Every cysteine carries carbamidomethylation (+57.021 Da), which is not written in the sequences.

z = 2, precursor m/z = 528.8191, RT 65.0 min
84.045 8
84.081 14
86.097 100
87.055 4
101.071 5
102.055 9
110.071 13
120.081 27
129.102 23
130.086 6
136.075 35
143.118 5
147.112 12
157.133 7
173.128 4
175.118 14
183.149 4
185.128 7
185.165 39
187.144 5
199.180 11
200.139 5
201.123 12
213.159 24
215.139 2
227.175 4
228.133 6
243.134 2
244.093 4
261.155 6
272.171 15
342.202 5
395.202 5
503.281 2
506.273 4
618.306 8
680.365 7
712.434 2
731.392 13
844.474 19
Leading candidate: LVILDIENK
Confidence: 0.99
Formula: C48H85N11O15
Calculated monoisotopic mass: 1055.6227 Da
Precursor mass error: +0.9 ppm
Share of listed intensity explained: 63%
Bonds covered: 6 of 8
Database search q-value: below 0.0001
Species: Nasonia vitripennis
Measured neutral mass: 1055.624 Da
Order taken from the database: L1-V2, I6-E7
Annotated peaks: {"84.045": "immonium E-H2O", "84.081": "immonium K-NH3", "86.097": "immonium L/I", "87.055": "immonium N", "102.055": "immonium E", "129.102": "y1-H2O", "130.086": "y1-NH3", "147.112": "y1", "185.165": "a2", "199.180": "internal IL-CO", "213.159": "b2", "215.139": "internal IE-CO", "227.175": "internal IL", "243.134": "internal IE", "244.093": "internal EN", "261.155": "y2", "342.202": "internal ILD", "503.281": "y4", "618.306": "y5", "731.392": "y6", "844.474": "y7"}

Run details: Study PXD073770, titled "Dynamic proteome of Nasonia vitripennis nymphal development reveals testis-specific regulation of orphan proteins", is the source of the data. Organism of origin: Nasonia vitripennis. The peptides result from digestion with trypsin. MS instrument: Q Exactive HF.